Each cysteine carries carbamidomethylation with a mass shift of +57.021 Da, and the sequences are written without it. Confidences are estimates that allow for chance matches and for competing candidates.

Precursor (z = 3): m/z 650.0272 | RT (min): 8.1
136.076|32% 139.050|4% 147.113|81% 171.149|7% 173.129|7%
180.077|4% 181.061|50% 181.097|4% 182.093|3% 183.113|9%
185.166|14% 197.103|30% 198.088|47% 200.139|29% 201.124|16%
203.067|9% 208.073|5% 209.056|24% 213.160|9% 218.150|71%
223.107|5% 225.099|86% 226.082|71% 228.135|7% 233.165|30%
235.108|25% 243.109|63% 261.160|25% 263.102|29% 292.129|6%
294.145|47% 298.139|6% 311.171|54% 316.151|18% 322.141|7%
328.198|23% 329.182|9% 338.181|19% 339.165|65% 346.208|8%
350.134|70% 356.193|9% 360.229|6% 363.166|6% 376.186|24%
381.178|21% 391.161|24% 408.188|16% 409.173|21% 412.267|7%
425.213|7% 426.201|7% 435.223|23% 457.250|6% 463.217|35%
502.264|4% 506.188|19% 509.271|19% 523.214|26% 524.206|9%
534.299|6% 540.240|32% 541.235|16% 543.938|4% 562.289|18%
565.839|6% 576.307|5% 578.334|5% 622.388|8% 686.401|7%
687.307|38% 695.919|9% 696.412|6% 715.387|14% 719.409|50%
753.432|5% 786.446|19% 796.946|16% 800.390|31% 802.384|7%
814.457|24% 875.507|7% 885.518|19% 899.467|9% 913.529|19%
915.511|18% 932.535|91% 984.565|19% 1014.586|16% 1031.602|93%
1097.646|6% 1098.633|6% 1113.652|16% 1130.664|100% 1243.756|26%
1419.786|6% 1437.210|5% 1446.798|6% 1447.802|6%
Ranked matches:
1. QNLSDFIVVGRPIYQAK - very strong, 99%
Modifications: none
Theoretical neutral mass: 1947.0578 Da
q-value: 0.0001
Assigned peaks: 1130.66 is y10, 1031.60 is y9, 932.54 is y8, 225.10 is b2-H2O, 147.11 is y1, 218.15 is y2, 226.08 is b2-NH3, 350.13 is internal SDF, 339.17 is b3-NH3, 243.11 is b2, 719.41 is y6, 687.31 is b6-H2O, 463.22 is internal LSDF, 540.24 is b5-H2O, 136.08 is imm. Y, 800.39 is b7-H2O, 233.17 is internal FI-CO, 200.14 is y2-H2O, 263.10 is internal DF, 1243.76 is y11, 261.16 is internal FI, 235.11 is internal DF-CO, 376.19 is internal DFI, 328.20 is a3, 338.18 is b3-H2O, 509.27 is y4, 316.15 is internal LSD, 915.51 is y8-NH3, 201.12 is y2-NH3, 1014.59 is y9-NH3, 1113.65 is y10-NH3, 796.95 is y14(2+), 185.17 is internal IV-CO, 329.18 is y3-NH3, 695.92 is y12(2+), 899.47 is b8-H2O, 356.19 is b3, 213.16 is internal IV, 203.07 is internal SD, 346.21 is y3, 622.39 is y11(2+), 875.51 is y7, 426.20 is b4-NH3, 412.27 is internal VVGR, 228.14 is internal NL, 425.21 is b4-H2O, 363.17 is internal YQA, 292.13 is internal YQ, 565.84 is y10(2+), 360.23 is internal FIV, 298.14 is internal LSD-H2O, 753.43 is y13(2+), 502.26 is internal PIYQ

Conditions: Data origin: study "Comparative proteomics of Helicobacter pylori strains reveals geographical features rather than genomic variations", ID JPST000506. Recorded for this sample: organism: Helicobacter pylori. Proteins were cut into peptides with trypsin.